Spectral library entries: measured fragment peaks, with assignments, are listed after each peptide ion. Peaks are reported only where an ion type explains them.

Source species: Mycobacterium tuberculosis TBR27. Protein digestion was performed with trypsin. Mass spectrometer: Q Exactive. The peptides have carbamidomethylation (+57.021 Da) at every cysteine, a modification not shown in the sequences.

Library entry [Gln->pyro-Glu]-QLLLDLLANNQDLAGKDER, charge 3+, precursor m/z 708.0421
  175.12: 39 y1
  199.18: 18 internal LL-CO
  201.12: 8 internal LD-CO
  227.18: 6 internal LL
  229.12: 27 internal LD
  304.16: 100 y2
  310.21: 14 a3
  338.21: 57 b3
  342.20: 65 internal LLD
  419.19: 19 y3
  423.30: 18 a4
  451.29: 27 b4
  566.32: 38 b5
  604.31: 28 y5
  630.30: 17 y11^2
  665.82: 33 y12^2
  666.33: 33 y12^2 M+1
  675.34: 26 y6
  722.37: 16 y13^2
  722.86: 25 y13^2 M+1
  778.91: 13 y14^2
  779.40: 8 y14^2 M+1
  788.44: 29 y7
  789.43: 7 y7 M+1
  836.42: 20 y15^2
  885.44: 6 y8-H2O
  886.43: 7 y8-NH3
  903.46: 26 y8
  1031.52: 15 y9
  1145.56: 6 y10
  1259.61: 6 y11
  1313.61: 6 y12-NH3
Confidence: 99%